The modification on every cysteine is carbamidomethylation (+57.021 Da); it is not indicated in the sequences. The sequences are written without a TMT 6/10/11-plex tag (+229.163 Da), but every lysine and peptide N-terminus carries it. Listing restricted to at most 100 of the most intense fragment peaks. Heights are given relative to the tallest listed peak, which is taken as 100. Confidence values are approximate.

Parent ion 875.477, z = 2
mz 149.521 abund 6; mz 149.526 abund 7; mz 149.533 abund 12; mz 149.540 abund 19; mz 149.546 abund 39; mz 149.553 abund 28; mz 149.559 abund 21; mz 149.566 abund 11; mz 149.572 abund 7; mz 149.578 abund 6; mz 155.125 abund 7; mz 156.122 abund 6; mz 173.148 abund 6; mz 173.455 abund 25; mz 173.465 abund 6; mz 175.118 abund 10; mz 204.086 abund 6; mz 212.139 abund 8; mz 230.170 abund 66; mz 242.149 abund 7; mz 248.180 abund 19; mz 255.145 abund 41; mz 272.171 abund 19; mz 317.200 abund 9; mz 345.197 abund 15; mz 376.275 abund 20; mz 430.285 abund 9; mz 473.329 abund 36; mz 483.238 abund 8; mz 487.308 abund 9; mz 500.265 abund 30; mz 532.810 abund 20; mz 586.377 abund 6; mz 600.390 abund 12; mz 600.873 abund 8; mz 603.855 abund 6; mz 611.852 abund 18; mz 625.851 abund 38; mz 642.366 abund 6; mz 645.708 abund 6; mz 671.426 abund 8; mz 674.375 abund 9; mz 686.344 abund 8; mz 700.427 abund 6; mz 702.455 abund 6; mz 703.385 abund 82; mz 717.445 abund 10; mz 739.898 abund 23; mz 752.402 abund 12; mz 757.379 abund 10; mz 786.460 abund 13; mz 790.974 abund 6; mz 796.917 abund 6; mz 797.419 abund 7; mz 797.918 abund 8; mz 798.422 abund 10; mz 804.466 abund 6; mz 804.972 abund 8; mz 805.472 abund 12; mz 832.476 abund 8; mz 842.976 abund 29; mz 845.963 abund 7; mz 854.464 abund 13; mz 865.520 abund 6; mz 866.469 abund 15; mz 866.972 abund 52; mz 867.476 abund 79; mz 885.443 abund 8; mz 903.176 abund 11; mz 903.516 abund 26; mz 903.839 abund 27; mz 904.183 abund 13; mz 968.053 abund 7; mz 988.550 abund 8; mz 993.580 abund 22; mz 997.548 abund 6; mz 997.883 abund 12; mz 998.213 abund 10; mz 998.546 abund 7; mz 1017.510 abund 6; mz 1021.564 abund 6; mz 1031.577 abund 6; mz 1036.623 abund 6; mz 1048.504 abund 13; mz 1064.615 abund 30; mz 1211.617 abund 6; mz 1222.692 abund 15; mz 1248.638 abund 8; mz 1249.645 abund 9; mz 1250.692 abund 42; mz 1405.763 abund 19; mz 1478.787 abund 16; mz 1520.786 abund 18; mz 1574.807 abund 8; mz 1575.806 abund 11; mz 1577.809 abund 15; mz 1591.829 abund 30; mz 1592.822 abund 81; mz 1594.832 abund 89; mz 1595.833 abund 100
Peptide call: DKYQAWPMPR 99%
Elemental formula: C75[13C]8H126N18[15N]2O19S
Matched intensity: 40%
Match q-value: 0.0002
From protein: Stabilizer of axonemal microtubules 1 (SAXO1, Q8IYX7)
Taxon: Homo sapiens
Labelled peaks: 175.12 y1, 272.17 y2, 500.27 y4, 686.34 y5, 757.38 y6, 885.44 y7, 1048.50 y8, 1405.76 y9, 703.39 y9 2+, 345.20 b1, 702.46 b2, 865.52 b3, 993.58 b4, 1064.62 b5, 532.81 b5 2+, 1250.69 b6, 625.85 b6 2+, 674.38 b7 2+, 1478.79 b8, 739.90 b8 2+, 255.15 y2-NH3, 483.24 y4-NH3, 317.20 a1, 1036.62 a5, 1222.69 a6, 866.47 prec-H2O 2+, 866.97 prec-NH3 2+, 230.17 intact tag, 867.48 prec-NH3 2+ 13C

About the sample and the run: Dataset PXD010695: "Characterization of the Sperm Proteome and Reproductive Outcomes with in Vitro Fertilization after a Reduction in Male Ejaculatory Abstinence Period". The sample comes from Homo sapiens. Sample conditions: material: sperm from semen; clinical group: normal. Proteins were subjected to digestion with trypsin. These are HCD spectra acquired on Orbitrap Fusion.